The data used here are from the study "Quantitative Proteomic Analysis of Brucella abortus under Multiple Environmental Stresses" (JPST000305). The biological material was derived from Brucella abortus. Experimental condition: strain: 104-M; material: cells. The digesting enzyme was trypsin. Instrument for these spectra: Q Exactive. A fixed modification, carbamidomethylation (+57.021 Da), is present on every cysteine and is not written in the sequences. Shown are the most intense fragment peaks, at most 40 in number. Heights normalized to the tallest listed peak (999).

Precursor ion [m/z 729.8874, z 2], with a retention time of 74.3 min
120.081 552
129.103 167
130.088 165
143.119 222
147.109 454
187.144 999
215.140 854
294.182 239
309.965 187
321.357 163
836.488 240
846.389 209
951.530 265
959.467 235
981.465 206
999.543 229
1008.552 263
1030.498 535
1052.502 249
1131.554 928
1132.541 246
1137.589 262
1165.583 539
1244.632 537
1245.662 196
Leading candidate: TLLTALACDAIFK and a sodium ion in place of a proton (+21.982 Da), position not fixed by the fragments, 0.90
Source protein: aldehyde dehydrogenase (NAD(+)) (BruAb2_0325, Q579C7); Protein positions: 190-202
Matched peaks:
  294.182 y2
  846.389 y7
  959.467 y8
  1030.498 y9
  1131.554 y10
  1244.632 y11
  215.140 b2
  981.465 b9
  1052.502 b10
  1165.583 b11
  129.103 y1-H2O
  130.088 y1-NH3
  187.144 a2
  1137.589 a11
  120.081 imm F